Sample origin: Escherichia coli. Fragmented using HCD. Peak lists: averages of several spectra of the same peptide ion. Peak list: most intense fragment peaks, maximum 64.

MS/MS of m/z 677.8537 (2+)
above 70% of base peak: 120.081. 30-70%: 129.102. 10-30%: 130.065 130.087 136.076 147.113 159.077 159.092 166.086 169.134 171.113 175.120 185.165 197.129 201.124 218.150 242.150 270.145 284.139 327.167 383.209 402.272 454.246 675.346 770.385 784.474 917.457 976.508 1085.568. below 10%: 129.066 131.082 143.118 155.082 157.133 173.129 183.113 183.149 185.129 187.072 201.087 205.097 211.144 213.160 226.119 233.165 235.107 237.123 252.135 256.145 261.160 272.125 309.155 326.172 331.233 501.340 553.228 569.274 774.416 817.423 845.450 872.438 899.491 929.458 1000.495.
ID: (+27.99)-QLGEDPWVAIAK, 0.99
Elemental formula: C62H95N15O19
Backbone bonds with an ion: 9 of 11
Protein match: Small ribosomal subunit protein bS1 (rpsA, P0AG67)
Residues: 261-272
Protein's organism: Escherichia coli
Order taken from the database: Q1-L2, P6-W7
Fragment ions: 129.066 = a1, 129.102 = y1-H2O, 130.087 = y1-NH3, 147.113 = y1, 159.092 = immonium W, 201.124 = y2-NH3, 218.150 = y2, 242.150 = a2, 252.135 = b2-H2O, 270.145 = b2, 309.155 = b3-H2O, 327.167 = b3, 331.233 = y3, 383.209 = int. PWV, 402.272 = y4, 454.246 = int. PWVA, 501.340 = y5, 553.228 = b5-H2O, 784.474 = y7, 899.491 = y8, 1085.568 = y10